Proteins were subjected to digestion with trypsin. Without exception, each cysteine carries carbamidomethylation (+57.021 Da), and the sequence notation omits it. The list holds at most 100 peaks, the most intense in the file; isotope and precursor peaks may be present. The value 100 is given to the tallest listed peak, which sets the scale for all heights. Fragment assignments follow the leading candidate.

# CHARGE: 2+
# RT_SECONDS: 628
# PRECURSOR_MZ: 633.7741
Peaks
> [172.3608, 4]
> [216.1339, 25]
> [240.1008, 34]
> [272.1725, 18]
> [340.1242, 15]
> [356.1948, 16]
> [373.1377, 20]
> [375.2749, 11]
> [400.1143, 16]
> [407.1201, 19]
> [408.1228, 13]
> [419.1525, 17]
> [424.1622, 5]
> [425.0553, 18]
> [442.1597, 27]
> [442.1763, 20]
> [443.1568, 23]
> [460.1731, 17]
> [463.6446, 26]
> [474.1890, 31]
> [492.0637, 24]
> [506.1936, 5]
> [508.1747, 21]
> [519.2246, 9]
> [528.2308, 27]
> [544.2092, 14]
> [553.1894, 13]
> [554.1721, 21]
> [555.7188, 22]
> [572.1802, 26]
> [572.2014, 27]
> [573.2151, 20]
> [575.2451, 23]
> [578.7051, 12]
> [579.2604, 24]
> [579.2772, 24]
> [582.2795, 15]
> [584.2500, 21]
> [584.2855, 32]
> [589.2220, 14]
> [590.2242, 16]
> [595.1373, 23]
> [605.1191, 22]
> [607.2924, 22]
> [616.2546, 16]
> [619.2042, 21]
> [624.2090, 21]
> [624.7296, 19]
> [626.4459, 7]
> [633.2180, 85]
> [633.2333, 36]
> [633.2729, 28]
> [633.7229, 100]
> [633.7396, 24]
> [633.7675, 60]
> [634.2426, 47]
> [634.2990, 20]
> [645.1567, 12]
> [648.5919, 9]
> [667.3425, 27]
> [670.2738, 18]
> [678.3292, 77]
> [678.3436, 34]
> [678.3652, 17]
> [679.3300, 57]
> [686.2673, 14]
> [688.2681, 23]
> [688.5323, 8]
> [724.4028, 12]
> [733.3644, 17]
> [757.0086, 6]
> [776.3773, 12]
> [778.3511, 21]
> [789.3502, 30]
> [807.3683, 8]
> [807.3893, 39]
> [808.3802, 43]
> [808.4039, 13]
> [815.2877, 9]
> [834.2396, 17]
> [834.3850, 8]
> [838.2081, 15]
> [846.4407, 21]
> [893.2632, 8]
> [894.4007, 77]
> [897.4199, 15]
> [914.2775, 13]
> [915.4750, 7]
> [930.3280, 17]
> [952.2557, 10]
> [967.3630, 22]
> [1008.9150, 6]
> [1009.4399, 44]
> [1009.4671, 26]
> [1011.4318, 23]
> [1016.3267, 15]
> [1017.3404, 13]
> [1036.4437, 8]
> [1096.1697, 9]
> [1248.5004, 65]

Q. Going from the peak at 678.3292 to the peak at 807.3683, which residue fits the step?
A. gap=129.0391; residue=glutamate (E); residue mass=129.0426

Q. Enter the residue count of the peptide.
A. 11 residues long.

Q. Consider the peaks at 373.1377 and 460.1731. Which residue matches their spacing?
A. Between the peaks lies a gap of 87.0354, matching serine (S), for which the residue mass is 87.0320.

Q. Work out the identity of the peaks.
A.
y5	579.2604
y6	678.3292
y7	807.3683
y8	894.4007
y9	1009.4399
b3	373.1377
b4	460.1731
b6	688.2681
y7-H2O	789.3502
b2-H2O	240.1008
b4-H2O	442.1597
b5-NH3	572.1802
b6-H2O	670.2738
parent^2	633.7675
y6 iso1	679.3300

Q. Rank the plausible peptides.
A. {"EQDSEVSEDTK": 0.99}

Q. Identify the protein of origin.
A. SWI/SNF complex subunit SMARCC1 (SMARCC1, Q92922), residues 819 to 829.

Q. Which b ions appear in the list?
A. b3, b4 and b6.

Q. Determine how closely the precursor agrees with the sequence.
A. Error in ppm: +6.1 (calculated m/z 633.7702).